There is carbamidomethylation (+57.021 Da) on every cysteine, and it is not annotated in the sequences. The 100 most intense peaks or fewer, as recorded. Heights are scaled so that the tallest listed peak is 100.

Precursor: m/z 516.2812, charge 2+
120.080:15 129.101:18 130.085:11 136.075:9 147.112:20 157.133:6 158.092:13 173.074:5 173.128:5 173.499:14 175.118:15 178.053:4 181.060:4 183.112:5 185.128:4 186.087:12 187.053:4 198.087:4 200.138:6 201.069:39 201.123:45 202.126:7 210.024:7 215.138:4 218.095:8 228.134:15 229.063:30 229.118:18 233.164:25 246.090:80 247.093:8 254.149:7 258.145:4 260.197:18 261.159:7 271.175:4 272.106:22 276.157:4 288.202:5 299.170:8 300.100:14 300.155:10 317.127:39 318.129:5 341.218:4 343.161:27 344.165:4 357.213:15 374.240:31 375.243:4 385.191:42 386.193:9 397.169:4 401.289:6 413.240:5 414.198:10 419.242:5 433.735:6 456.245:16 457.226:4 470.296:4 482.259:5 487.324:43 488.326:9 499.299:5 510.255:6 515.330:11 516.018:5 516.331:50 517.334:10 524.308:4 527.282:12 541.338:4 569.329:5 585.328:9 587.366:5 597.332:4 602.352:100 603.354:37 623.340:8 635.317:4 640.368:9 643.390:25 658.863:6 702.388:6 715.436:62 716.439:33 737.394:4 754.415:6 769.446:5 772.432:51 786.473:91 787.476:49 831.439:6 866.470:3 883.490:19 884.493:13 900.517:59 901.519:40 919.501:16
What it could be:
#1 MNALDLNLK (prob. 99%)
PTMs: none
Precursor error: -0.3 ppm
Explained intensity: 66%
Cleavages seen: 8 of 8
Protein: Heme oxygenase 2 (Hmox2, O70252)
Position in protein: 205-213
Order not fixed by the main ion series: none
Peak annotations: 129.101 (y1-H2O); 130.085 (y1-NH3); 147.112 (y1); 157.133 (internal AL-CO); 158.092 (internal NA-CO); 185.128 (internal AL); 186.087 (internal NA); 200.138 (internal LN-CO); 201.123 (internal LD-CO); 202.126 (internal LD-CO isotope); 218.095 (a2); 228.134 (internal LN); 229.063 (b2-NH3); 229.118 (internal LD); 246.090 (b2); 247.093 (b2 isotope); 260.197 (y2); 299.170 (internal NAL); 300.100 (b3-NH3); 300.155 (internal ALD); 317.127 (b3); 318.129 (b3 isotope); 341.218 (internal LNL); 343.161 (internal DLN); 344.165 (internal DLN isotope); 357.213 (y3-NH3); 374.240 (y3); 375.243 (y3 isotope); 413.240 (internal ALDL); 414.198 (internal NALD); 456.245 (internal LDLN); 470.296 (y4-NH3); 487.324 (y4); 488.326 (y4 isotope); 585.328 (y5-NH3); 602.352 (y5); 603.354 (y5 isotope); 715.436 (y6); 716.439 (y6 isotope); 769.446 (y7-NH3); 786.473 (y7); 787.476 (y7 isotope); 883.490 (y8-NH3); 884.493 (y8-NH3 isotope); 900.517 (y8); 901.519 (y8 isotope)

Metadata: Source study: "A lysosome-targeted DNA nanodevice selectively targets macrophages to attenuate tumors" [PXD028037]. The origin of the sample is Mus musculus. Enzymatic digestion was performed using trypsin. Mass spectrometer: Orbitrap Fusion Lumos. Fragmentation method: HCD.